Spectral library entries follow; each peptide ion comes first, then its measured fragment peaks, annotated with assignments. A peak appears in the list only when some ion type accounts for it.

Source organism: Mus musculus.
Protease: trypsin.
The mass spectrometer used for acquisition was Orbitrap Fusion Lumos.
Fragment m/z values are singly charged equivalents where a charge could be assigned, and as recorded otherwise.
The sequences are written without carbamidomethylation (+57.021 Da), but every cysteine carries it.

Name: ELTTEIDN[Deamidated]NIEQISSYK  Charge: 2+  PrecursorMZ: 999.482
-----
(130.0857,0.01) <y1-17>
(147.1124,0.02) <y1>
(185.0916,0.05) <TT-18 internal>
(203.1017,0.02) <TT internal>
(213.0861,0.02) <TE-18 internal>
(215.1385,0.10) <a2>
(225.1234,0.03) <b2-18>
(231.0970,0.04) <TE internal>
(243.1333,0.09) <b2>
(310.1752,0.04) <y2>
(314.1338,0.06) <TTE-18 internal>
(326.1700,0.07) <b3-18>
(332.1443,0.05) <TTE internal>
(344.1805,0.06) <b3>
(397.2074,0.08) <y3>
(427.2175,0.11) <b4-18>
(445.2278,0.03) <b4>
(484.2391,0.32) <y4>
(546.2745,0.01) <a5>
(556.2601,0.14) <b5-18>
(574.2709,0.10) <b5>
(597.3222,0.12) <y5>
(669.3437,0.04) <b6-18>
(687.3539,0.03) <b6>
(725.3817,0.13) <y6>
(854.4226,0.30) <y7>
(967.5060,0.12) <y8>
(1013.4330,0.02) <b9-18>
(1031.4475,0.01) <b9>
(1081.5502,0.16) <y9>
(1126.5322,0.03) <b10-18>
(1144.5341,0.04) <b10>
(1196.5762,0.26) <y10>
(1255.5680,0.01) <b11-18>
(1293.5833,0.05) <y11-18>
(1311.6025,1.00) <y11>
(1407.6671,0.03) <y12-17>
(1424.6857,0.72) <y12>
(1535.7183,0.04) <y13-18>
(1553.7280,0.29) <y13>
(1654.7761,0.22) <y14>
(1755.8258,0.09) <y15>
-----
Estimated probability: 95%